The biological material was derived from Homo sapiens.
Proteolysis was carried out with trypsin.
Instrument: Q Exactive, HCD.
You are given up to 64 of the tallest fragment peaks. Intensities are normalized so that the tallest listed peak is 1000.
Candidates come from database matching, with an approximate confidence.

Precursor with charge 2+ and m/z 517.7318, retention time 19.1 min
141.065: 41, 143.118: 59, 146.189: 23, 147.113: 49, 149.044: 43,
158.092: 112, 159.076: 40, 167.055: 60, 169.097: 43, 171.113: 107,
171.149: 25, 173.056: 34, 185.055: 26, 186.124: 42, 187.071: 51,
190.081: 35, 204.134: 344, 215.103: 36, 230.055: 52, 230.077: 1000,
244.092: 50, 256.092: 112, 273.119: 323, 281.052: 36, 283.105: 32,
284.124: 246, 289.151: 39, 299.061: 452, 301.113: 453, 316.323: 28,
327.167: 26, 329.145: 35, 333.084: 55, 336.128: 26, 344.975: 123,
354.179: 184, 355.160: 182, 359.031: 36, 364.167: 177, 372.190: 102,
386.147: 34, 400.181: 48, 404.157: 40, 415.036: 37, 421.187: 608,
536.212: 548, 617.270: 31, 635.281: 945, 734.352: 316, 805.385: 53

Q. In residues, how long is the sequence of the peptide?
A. The peptide has 11 residues.

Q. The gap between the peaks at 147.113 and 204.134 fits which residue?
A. The match is glycine (G): gap 57.021, residue mass 57.021.

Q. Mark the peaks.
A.
147.113  y1 +K
204.134  y2 +G
364.167  y3 +C(cam)
421.187  y4 +G
536.212  y5 +D
635.281  y6 +V
734.352  y7 +V
805.385  y8 +A
230.077  b3 +GGN(deam)
301.113  b4 +A
400.181  b5 +V
186.124  y2-H2O
404.157  y4-NH3
617.270  y6-H2O
283.105  b4-H2O
273.119  a4
372.190  a5
143.118  internal-AV-CO
159.076  internal-N(deam)A-CO
171.113  internal-AV
173.056  internal-GN(deam)
187.071  internal-N(deam)A
215.103  internal-VD
244.092  internal-GN(deam)A
333.084  internal-DGC(cam)

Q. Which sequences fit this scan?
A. GGN(deam)AVVDGC(cam)GK 0.95